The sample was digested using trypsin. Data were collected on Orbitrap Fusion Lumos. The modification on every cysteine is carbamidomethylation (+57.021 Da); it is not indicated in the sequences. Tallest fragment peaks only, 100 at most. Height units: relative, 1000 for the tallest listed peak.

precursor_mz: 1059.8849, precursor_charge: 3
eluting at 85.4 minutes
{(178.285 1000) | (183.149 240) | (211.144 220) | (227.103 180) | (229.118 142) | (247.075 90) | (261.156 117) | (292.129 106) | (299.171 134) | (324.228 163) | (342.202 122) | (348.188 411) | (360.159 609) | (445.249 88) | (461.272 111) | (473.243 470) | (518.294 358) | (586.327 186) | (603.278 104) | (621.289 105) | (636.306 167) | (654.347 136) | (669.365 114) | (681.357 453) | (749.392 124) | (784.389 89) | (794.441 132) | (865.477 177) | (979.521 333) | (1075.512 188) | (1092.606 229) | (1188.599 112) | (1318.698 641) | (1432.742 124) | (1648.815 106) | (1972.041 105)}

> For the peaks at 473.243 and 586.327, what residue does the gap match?
The gap comes to 113.084. The residue that fits is leucine or isoleucine (L/I), residue mass 113.084.

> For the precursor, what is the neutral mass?
Result 3176.633 Da; calc: (m/z − 1.00728) × 3.

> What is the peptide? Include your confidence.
{"IDMLLYQDTIPILSENPEINALYGISNK": 0.99}

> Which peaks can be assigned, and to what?
261.156: y2
348.188: y3
461.272: y4
518.294: y5
681.357: y6
794.441: y7
865.477: y8
979.521: y9
1092.606: y10
1318.698: y12
1432.742: y13
1648.815: y15
1972.041: y18
229.118: b2
360.159: b3
473.243: b4
586.327: b5
749.392: b6
1075.512: b9-18
1188.599: b10-18
445.249: a4
183.149: IP-28 internal
211.144: IP internal
227.103: PE internal
247.075: DM internal
292.129: YQ internal
299.171: INA internal
324.228: IPI internal
654.347: PILSEN internal

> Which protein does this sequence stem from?
Lipopolysaccharide heptosyltransferase 3 (waaQ, P25742), residues 26 to 53.

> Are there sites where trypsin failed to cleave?
None were missed.

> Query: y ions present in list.
y2, y3, y4, y5, y6, y7, y8, y9, y10, y12, y13, y15 and y18.